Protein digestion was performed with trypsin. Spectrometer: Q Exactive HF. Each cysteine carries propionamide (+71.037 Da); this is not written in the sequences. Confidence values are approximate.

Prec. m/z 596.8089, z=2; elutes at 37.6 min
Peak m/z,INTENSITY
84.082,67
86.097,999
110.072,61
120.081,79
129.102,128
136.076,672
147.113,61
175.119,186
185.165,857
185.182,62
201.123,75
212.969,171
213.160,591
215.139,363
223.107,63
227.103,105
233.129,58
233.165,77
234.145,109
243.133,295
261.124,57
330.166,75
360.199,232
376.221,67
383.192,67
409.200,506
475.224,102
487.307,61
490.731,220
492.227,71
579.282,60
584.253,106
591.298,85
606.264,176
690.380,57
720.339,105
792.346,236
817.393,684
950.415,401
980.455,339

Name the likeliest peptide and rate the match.
LVYPEVEESK
ID confidence: almost certain, 99%

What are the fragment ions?
147.113 -> y1; 234.145 -> y2; 492.227 -> y4; 591.298 -> y5; 720.339 -> y6; 817.393 -> y7; 409.200 -> y7 2+; 980.455 -> y8; 490.731 -> y8 2+; 213.160 -> b2; 376.221 -> b3; 129.102 -> y1-H2O; 185.165 -> a2; 227.103 -> internal PE; 233.129 -> internal YP-CO; 261.124 -> internal YP; 584.253 -> internal PEVEE; 84.082 -> imm(K-NH3); 86.097 -> imm(L/I); 136.076 -> imm(Y)
Further peaks fit a co-eluting peptide: IESAWMDGQR/2 at m/z 596.77, with 175.119 -> y1; 243.133 -> b2; 330.166 -> b3; 360.199 -> y3; 475.224 -> y4; 606.264 -> y5; 792.346 -> y6; 950.415 -> y8